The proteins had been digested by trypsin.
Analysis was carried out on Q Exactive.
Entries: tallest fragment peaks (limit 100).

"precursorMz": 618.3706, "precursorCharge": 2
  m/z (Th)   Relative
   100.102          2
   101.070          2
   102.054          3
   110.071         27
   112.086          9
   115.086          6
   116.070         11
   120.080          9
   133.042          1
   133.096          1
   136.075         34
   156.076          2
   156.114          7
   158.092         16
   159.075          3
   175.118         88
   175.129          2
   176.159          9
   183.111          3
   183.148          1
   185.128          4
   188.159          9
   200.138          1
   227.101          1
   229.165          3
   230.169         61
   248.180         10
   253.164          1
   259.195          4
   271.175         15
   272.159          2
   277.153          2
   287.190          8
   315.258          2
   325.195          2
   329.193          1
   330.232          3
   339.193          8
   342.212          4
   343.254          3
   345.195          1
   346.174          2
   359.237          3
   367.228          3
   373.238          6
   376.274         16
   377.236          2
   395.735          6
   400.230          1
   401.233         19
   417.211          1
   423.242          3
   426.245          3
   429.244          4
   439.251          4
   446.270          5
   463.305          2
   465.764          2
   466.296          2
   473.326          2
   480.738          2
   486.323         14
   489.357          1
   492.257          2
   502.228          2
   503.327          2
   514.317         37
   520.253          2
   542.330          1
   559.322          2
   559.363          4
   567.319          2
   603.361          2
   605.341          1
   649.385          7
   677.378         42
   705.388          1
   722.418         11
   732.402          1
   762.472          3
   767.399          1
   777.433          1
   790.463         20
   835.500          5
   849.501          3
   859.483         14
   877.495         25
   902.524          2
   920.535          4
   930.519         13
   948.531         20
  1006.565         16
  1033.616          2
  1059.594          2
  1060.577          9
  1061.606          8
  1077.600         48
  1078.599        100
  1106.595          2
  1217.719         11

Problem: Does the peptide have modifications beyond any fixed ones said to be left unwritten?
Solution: Yes, the following: a TMT 6/10/11-plex tag on the N-terminus.

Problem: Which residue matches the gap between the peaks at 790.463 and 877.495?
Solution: Peak-to-peak difference 87.032; matches serine (S), residue mass 87.032.

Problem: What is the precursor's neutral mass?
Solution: Computed: 1234.727 Da. Method: (m/z − 1.00728) × 2.

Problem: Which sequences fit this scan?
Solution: {"(+229.16)-GNIYLSALR": "near certain, 99%"}

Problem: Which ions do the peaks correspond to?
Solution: [(112.09, "imm R-NH3"), (136.08, "imm Y"), (158.09, "y1-NH3"), (159.08, "SA internal"), (175.12, "y1"), (185.13, "AL internal"), (230.17, "intact tag"), (259.20, "a1"), (271.18, "y2-NH3"), (272.16, "LSA internal"), (277.15, "IY internal"), (287.19, "b1"), (342.21, "y3-NH3"), (359.24, "y3"), (373.24, "a2"), (401.23, "b2"), (429.24, "y4-NH3"), (446.27, "y4"), (486.32, "a3"), (514.32, "b3"), (542.33, "y5-NH3"), (649.39, "a4"), (677.38, "b4"), (705.39, "y6-NH3"), (722.42, "y6"), (762.47, "a5"), (790.46, "b5"), (835.50, "y7"), (849.50, "a6"), (859.48, "b6-H2O"), (877.50, "b6"), (920.54, "a7"), (930.52, "b7-H2O"), (948.53, "b7"), (1033.62, "a8"), (1061.61, "b8")]

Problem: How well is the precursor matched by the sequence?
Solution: From the calculated m/z, 618.3691, an error of +2.4 ppm follows.

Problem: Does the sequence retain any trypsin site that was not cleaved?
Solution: No, none.